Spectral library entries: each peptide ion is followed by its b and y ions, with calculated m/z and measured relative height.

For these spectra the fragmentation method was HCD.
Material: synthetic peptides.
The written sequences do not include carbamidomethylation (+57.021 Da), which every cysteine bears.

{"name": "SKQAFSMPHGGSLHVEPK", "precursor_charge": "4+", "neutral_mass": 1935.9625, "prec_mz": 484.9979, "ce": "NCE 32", "peak_list": [[147.113,0.200,"y1"],[216.134,0.394,"b2"],[244.166,1.000,"y2"],[305.171,0.054,"y5^2"],[344.193,0.185,"b3"],[354.189,0.054,"y10^3"],[373.208,0.074,"y3"],[386.540,0.136,"y11^3"],[415.230,0.050,"b4"],[430.220,0.042,"y12^3"],[459.231,0.032,"y13^3"],[462.251,0.155,"y9^2"],[472.277,0.135,"y4"],[489.238,0.132,"b14^3"],[508.254,0.118,"y14^3"],[530.780,0.375,"y10^2"],[565.275,0.073,"b16^3"],[579.307,0.614,"y11^2"],[609.336,0.073,"y5"],[644.827,0.077,"y12^2"],[649.330,0.102,"b6"],[664.824,0.052,"b13^2"],[688.343,0.314,"y13^2"],[733.354,0.040,"b14^2"],[761.877,0.153,"y14^2"],[780.371,0.072,"b7"],[923.495,0.212,"y9"],[1060.553,0.042,"y10"],[1157.606,0.038,"y11"]]}

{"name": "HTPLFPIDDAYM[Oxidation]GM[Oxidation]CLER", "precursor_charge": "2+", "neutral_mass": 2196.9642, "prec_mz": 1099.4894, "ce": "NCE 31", "peak_list": [[175.119,0.065,"y1"],[239.114,1.000,"b2"],[304.162,0.014,"y2"],[336.167,0.007,"b3"],[417.246,0.015,"y3"],[449.251,0.089,"b4"],[577.276,0.020,"y4"],[596.319,0.149,"b5"],[737.837,0.008,"b13^2"],[781.333,0.042,"y6"],[801.833,0.124,"y13^2"],[875.368,0.110,"y14^2"],[921.483,0.026,"b8"],[928.369,0.040,"y7"],[980.436,0.185,"y16^2"],[1030.960,0.020,"y17^2"],[1036.510,0.044,"b9"],[1091.432,0.028,"y8"],[1162.469,0.091,"y9"],[1277.496,0.065,"y10"],[1392.523,0.044,"y11"],[1417.646,0.010,"b12"],[1474.667,0.186,"b13"],[1505.607,0.026,"y12"],[1602.660,0.329,"y13"],[1621.703,0.032,"b14"],[1749.728,0.049,"y14"],[1959.865,0.123,"y16"]]}

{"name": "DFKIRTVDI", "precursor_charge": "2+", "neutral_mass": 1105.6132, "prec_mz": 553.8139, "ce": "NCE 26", "peak_list": [[132.102,0.067,"y1"],[247.129,0.154,"y2"],[263.103,0.086,"b2"],[391.198,0.040,"b3"],[422.766,0.510,"y7^2"],[430.753,0.285,"b7^2"],[488.267,0.605,"b8^2"],[496.300,1.000,"y8^2"],[504.282,0.080,"b4"],[603.346,0.230,"y5"],[660.383,0.045,"b5"],[716.430,0.594,"y6"],[761.430,0.027,"b6"],[844.525,0.294,"y7"],[860.499,0.146,"b7"],[975.526,0.086,"b8"]]}

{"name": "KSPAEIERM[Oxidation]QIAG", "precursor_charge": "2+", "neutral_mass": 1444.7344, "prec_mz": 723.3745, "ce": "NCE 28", "peak_list": [[147.076,0.043,"y2"],[216.134,0.384,"b2"],[260.160,0.028,"y3"],[513.267,0.060,"b5"],[535.254,0.028,"y5"],[593.798,0.335,"b10^2"],[615.811,1.000,"y11^2"],[626.351,0.051,"b6"],[650.340,0.889,"b11^2"],[659.327,0.127,"y12^2"],[685.858,0.504,"b12^2"],[755.393,0.056,"b7"],[820.398,0.148,"y7"],[911.495,0.043,"b8"],[933.482,0.192,"y8"],[1058.530,0.076,"b9"],[1062.525,0.186,"y9"],[1133.562,0.114,"y10"],[1230.615,0.599,"y11"],[1299.673,0.040,"b11"],[1317.647,0.152,"y12"]]}

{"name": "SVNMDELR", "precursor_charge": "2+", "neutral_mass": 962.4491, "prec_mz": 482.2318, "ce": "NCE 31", "peak_list": [[175.119,0.115,"y1"],[187.108,0.443,"b2"],[288.203,0.127,"y2"],[301.151,0.073,"b3"],[332.160,0.008,"y5^2"],[389.182,0.008,"y6^2"],[417.246,0.145,"y3"],[532.273,0.224,"y4"],[663.313,0.208,"y5"],[777.356,1.000,"y6"],[789.345,0.013,"b7"]]}

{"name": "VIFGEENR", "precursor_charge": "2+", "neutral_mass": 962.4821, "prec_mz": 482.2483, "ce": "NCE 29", "peak_list": [[175.119,0.020,"y1"],[213.160,0.188,"b2"],[289.162,0.054,"y2"],[360.228,0.002,"b3"],[376.172,0.067,"y6^2"],[418.204,0.040,"y3"],[432.714,0.004,"y7^2"],[547.247,0.046,"y4"],[604.269,0.305,"y5"],[751.337,1.000,"y6"],[864.421,0.057,"y7"]]}

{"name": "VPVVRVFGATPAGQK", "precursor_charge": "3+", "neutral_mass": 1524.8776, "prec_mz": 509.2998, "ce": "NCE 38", "peak_list": [[147.113,0.909,"y1"],[197.128,0.468,"b2"],[250.645,0.283,"y5^2"],[275.171,0.085,"y2"],[296.197,0.042,"b3"],[332.193,0.493,"y3"],[403.230,0.258,"y4"],[500.283,1.000,"y5"],[551.366,0.101,"b5"],[601.330,0.079,"y6"],[615.851,0.453,"y12^2"],[665.385,0.615,"y13^2"],[713.912,0.252,"y14^2"],[729.389,0.065,"y8"]]}

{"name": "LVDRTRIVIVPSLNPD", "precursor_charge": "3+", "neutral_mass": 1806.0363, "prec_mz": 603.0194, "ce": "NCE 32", "peak_list": [[134.045,0.013,"y1"],[213.160,0.007,"b2"],[231.098,0.860,"y2"],[345.140,0.027,"y3"],[371.222,0.006,"b6^2"],[477.298,0.011,"b8^2"],[533.840,0.047,"b9^2"],[583.374,0.148,"b10^2"],[631.901,0.016,"b11^2"],[675.417,0.249,"b12^2"],[731.959,0.266,"b13^2"],[788.980,1.000,"b14^2"],[837.507,0.007,"b15^2"],[1165.742,0.007,"b10"]]}

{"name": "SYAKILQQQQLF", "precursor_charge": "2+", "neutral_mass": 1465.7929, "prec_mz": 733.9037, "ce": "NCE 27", "peak_list": [[166.086,0.361,"y1"],[251.103,0.427,"b2"],[279.170,0.609,"y2"],[322.140,0.214,"b3"],[407.229,0.147,"y3"],[450.235,0.203,"b4"],[466.764,0.236,"b8^2"],[530.793,0.564,"b9^2"],[535.287,0.106,"y4"],[563.319,0.544,"b5"],[594.822,0.909,"b10^2"],[651.364,0.390,"b11^2"],[663.346,0.079,"y5"],[676.403,1.000,"b6"],[791.405,0.133,"y6"],[804.461,0.757,"b7"],[904.489,0.069,"y7"],[932.520,0.481,"b8"],[1017.573,0.020,"y8"],[1060.579,0.498,"b9"],[1145.668,0.088,"y9"],[1188.637,0.583,"b10"],[1216.705,0.104,"y10"],[1301.721,0.045,"b11"]]}